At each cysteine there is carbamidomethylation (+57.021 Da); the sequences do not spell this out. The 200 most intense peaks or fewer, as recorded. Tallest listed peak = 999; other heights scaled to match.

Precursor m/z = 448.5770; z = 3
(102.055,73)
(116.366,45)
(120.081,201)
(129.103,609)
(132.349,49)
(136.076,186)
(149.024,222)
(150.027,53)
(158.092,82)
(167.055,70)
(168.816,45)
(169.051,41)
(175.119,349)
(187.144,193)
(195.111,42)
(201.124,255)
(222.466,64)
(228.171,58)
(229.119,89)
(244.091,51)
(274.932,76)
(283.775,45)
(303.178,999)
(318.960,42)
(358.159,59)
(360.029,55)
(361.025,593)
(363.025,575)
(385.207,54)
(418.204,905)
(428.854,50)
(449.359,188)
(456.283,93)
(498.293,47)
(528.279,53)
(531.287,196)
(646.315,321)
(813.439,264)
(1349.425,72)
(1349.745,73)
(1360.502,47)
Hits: {"VKLDLEDLDGAR": "firm"}
Elemental formula: C57H98N16O21
Calculated mass: 1342.7092 Da
Intensity explained: 50%
Observed mass: 1342.709 Da
Order not fixed by the main ion series: V1-K2, L3-D4, L5-E6, G10-A11
What each peak is:
mz,ion
102.055,imm E
158.092,y1-NH3
175.119,y1
201.124,int LD-CO
228.171,b2
229.119,int LD
244.091,int DGA
303.178,y3
358.159,int DLE
418.204,y4
456.283,b4
531.287,y5
646.315,y6
813.439,b7

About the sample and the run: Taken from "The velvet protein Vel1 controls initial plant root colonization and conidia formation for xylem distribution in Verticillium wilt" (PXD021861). Sample source (organism): Verticillium dahliae JR2. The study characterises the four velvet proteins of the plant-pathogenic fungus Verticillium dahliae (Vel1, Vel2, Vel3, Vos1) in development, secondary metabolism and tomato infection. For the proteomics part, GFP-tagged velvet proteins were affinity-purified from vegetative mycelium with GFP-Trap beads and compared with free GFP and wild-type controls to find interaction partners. Sample conditions: strain: JR2; material: mycelium; medium: potato dextrose medium; time: 72 h growth; extract: GFP-Trap affinity pull-down. The enzyme used for digestion was trypsin. Run on Q Exactive HF. Where isotope peaks gave a fragment's charge, it was converted to its singly charged m/z.